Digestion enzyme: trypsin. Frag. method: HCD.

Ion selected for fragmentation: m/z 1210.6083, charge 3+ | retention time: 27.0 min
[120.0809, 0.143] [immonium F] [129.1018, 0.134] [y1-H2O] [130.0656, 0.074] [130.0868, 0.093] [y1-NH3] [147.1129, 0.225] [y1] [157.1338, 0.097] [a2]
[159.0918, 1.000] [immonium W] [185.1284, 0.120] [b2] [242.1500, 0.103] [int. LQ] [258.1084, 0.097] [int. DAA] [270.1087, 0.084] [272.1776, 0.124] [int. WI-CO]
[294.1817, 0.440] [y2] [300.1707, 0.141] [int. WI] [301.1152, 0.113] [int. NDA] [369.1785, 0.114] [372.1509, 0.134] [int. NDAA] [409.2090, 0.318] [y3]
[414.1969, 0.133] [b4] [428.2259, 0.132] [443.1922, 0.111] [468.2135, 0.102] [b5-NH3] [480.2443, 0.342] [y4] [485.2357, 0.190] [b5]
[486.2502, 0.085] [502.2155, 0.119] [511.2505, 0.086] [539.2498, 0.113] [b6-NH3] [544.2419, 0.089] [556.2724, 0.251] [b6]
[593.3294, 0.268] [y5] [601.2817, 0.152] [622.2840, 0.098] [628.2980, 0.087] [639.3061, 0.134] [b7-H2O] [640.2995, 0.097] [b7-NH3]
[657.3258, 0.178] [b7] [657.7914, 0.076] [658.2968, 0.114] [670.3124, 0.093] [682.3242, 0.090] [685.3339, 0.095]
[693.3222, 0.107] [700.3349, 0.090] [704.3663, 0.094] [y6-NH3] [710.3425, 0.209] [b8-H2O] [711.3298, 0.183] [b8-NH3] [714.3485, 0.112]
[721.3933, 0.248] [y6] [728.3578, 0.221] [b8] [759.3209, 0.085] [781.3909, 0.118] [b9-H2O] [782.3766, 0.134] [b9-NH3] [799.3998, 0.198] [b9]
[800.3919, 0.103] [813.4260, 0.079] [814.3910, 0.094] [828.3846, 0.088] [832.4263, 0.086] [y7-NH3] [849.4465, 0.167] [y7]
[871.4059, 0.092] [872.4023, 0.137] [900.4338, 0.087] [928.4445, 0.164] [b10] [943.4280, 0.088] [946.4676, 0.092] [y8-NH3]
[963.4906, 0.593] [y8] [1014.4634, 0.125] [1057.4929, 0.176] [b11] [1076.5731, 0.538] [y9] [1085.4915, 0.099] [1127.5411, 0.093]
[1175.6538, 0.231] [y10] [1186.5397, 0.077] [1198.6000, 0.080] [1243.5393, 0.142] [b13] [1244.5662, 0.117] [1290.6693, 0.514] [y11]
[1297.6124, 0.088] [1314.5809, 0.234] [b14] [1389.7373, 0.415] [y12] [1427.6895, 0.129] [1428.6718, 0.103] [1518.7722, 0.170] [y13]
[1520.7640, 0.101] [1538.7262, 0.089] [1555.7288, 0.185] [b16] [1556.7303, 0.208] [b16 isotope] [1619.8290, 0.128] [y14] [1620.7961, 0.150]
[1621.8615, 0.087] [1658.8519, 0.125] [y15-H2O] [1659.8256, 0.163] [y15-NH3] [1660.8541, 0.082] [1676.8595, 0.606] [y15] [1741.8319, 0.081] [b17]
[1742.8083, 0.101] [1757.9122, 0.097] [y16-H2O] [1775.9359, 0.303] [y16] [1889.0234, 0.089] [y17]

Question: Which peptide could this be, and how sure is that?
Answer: ALNDAATAAEEGEALQWIVGTEVDVINQQLADFK
Confidence in the match: 99%
Runners-up: n/a

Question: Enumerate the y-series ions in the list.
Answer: y1, y2, y3, y4, y5, y6, y7, y8, y9, y10, y11, y12, y13, y14, y15, y16 and y17.

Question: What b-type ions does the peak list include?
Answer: b2, b4, b5, b6, b7, b8, b9, b10, b11, b13, b14, b16 and b17.